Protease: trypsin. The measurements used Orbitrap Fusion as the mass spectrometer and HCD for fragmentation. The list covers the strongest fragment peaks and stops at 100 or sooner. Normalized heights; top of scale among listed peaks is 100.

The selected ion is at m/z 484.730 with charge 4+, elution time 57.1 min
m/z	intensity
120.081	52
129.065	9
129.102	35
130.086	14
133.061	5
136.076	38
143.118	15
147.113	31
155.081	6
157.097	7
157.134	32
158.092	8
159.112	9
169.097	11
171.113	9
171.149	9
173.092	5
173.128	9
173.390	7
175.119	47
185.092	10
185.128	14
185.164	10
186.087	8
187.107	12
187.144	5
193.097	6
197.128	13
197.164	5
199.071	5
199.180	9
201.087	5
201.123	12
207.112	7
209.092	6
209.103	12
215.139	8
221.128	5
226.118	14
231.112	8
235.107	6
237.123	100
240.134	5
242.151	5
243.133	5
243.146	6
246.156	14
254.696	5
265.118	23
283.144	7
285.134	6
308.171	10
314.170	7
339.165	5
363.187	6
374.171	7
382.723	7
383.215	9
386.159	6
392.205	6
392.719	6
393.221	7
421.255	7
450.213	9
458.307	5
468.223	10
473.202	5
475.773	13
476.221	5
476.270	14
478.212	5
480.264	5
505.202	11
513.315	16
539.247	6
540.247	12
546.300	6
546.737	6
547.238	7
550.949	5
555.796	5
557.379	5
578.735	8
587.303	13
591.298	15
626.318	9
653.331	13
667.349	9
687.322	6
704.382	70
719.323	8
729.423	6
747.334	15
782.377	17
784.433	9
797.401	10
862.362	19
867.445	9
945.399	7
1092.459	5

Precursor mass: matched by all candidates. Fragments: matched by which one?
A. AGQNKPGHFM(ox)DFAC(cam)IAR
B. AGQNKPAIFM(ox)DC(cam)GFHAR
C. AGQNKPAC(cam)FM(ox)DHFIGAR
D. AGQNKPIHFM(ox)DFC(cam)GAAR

B fits best.

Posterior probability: 0.99
Annotated peaks: immonium F 120.081, b2 129.065, y1-NH3 158.092, y1 175.119, y2 246.156, y6^2+ 374.171, y3 383.215, y9^3+ 386.159, y8-CH4SO^2+ 473.202, y8^2+ 505.202, y9-CH4SO^2+ 546.737, y9-CH4SO^2+ M+1 547.238, y9^2+ 578.735, y5 587.303, b7 667.349, y12-CH4SO^2+ 687.322, y12^2+ 719.323, y6 747.334, y7 862.362, y8-CH4SO 945.399, y9-CH4SO 1092.459